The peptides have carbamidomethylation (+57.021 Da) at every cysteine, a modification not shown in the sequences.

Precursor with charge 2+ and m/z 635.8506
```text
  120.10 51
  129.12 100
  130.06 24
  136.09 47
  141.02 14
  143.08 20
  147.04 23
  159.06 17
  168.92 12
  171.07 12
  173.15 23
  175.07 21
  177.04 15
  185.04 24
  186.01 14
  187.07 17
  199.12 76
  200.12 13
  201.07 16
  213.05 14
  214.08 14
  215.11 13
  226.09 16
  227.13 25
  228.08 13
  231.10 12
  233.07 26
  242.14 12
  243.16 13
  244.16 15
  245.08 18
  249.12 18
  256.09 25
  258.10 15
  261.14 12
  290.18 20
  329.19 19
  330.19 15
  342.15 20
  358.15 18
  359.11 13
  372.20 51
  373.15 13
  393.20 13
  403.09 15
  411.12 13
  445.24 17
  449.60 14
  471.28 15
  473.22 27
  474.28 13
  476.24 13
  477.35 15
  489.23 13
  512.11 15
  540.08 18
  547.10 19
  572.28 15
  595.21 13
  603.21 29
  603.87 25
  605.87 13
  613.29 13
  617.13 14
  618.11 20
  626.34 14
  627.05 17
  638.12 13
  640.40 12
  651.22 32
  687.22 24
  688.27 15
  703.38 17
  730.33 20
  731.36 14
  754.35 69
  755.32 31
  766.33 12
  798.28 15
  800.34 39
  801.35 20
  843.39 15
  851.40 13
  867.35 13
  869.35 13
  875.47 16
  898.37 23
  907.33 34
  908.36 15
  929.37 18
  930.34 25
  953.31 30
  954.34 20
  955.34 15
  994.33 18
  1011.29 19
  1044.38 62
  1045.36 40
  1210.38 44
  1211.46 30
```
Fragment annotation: 147.04 [y1 +K] | 372.20 [y3 +PQ] | 473.22 [y4 +T] | 572.28 [y5 +V] | 687.22 [y6 +D] | 800.34 [y7 +L] | 929.37 [y8 +E] | 1044.38 [y9 +D] | 227.13 [b2 +LI] | 342.15 [b3 +D] | 471.28 [b4 +E] | 798.28 [b7 +LDV] | 129.12 [y1-H2O] | 258.10 [y2-NH3] | 199.12 [a2] | 627.05 [precursor-H2O^2] | 373.15 [y3+i] | 801.35 [y7+i] | 1045.36 [y9+i]
Best candidate: LIDELDVTPQK
How sure: 99%
Mods: none; Chemical formula: C56H95N13O20; Precursor mass error: +3.9 ppm; Backbone bonds with an ion: 8 of 10; Protein match: VWFA domain-containing protein (A0A913XZF9); Protein positions: 255-265; Organism: Exaiptasia diaphana; Measured neutral mass: 1269.687 Da

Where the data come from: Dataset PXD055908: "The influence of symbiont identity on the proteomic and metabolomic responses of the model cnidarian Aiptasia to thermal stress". This one is from Exaiptasia diaphana. Recorded for this sample: material: host tissue fraction (symbionts removed). Proteolytic enzyme: trypsin. Measured on Orbitrap Fusion Lumos (HCD). The fragment scans are low resolution (about ±0.5 m/z).